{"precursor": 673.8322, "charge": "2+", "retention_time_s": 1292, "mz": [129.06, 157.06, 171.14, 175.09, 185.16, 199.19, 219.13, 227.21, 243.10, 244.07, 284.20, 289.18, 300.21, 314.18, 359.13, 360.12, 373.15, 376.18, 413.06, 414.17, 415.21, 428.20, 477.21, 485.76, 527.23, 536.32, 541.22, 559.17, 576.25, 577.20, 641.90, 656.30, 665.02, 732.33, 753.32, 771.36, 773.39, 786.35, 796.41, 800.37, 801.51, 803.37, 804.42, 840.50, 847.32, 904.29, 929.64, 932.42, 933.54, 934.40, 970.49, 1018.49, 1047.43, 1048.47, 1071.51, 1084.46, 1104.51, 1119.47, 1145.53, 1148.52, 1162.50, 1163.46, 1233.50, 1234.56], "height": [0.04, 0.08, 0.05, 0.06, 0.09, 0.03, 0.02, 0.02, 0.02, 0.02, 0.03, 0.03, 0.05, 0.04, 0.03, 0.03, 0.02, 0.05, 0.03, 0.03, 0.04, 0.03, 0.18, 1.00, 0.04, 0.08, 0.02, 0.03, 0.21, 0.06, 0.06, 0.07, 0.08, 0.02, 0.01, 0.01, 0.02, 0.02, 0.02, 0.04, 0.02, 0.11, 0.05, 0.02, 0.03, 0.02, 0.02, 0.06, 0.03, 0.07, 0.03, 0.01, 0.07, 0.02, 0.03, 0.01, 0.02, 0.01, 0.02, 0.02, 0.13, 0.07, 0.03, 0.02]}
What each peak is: 157.06 [a2 or y1-H2O], 175.09 [y1], 185.16 [b2], 289.18 [y3], 300.21 [b3], 359.13 [y4-NH3], 376.18 [y4], 415.21 [b4], 477.21 [y5], 559.17 [y6-NH3], 576.25 [y6], 577.20 [y6 iso1], 665.02 [precursor-H2O++], 753.32 [b7-H2O], 771.36 [b7], 786.35 [y8-NH3], 803.37 [y8], 804.42 [y8 iso1], 932.42 [y9], 933.54 [y9 iso1], 1047.43 [y10], 1048.47 [y10 iso1], 1162.50 [y11], 1163.46 [y11 iso1], 1233.50 [y12], 1234.56 [y12 iso1]
Putative IDs:
#1 LADDEQVVTSGGR (prob. 99%)
Share of listed intensity explained: 43%; Backbone bonds with an ion: 10 of 12; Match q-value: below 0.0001; Precursor neutral mass: 1345.650 Da; Stretches of unproven order: Q6-V7

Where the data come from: Cleavage enzyme: trypsin. The spectra come from Orbitrap Fusion, and fragmentation was by HCD. Low-resolution MS/MS; allow 0.5 m/z on fragment masses.